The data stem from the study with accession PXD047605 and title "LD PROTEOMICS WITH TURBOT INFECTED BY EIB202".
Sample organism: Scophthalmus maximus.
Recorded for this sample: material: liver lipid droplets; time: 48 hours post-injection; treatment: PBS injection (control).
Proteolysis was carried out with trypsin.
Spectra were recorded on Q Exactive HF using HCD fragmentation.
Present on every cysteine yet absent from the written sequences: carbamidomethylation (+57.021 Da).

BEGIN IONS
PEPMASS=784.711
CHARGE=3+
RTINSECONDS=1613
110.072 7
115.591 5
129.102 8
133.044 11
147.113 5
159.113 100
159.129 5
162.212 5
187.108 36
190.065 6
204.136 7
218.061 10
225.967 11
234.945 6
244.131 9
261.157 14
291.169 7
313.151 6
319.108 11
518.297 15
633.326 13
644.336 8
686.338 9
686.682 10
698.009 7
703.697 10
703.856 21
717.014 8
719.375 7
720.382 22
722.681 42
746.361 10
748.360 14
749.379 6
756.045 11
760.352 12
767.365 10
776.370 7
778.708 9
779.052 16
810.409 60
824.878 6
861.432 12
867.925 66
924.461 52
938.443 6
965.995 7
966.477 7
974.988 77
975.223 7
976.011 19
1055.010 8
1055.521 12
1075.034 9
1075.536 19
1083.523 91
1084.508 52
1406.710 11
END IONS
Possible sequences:
1) SVGCTIDGRPPHDVIDDINSGK (almost certain, 99%)
Molecular formula: C97H158N30O36S | Matched intensity: 74% | Cleavages seen: 15 of 21 | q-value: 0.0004 | Neutral mass: 2351.111 Da | Specificity: one end was not made by the enzyme | Residues whose order the peaks leave open: S1-V2, G8-R9, P10-H12, D13-V14, I18-N19
Peak identities: 147.113 y1 | 204.136 y2 | 291.169 y3 | 518.297 y5 | 633.326 y6 | 748.360 y7 | 861.432 y8 | 1075.536 y10 | 1406.710 y13 | 703.856 y13^2+ | 810.409 y15^2+ | 867.925 y16^2+ | 924.461 y17^2+ | 974.988 y18^2+ | 1055.010 y19^2+ | 1083.523 y20^2+ | 722.681 y20^3+ | 187.108 b2 | 244.131 b3 | 746.361 b14^2+ | 129.102 y1-18 | 965.995 y18-18^2+ | 966.477 y18-17^2+ | 159.113 a2 | 778.708 parent-18^3+ | 779.052 parent-17^3+ | 190.065 internal GC-28 | 218.061 internal GC | 319.108 internal GCT | 110.072 Imm-H | 133.044 Imm-C(cam) | 1055.521 y19^2+ M+1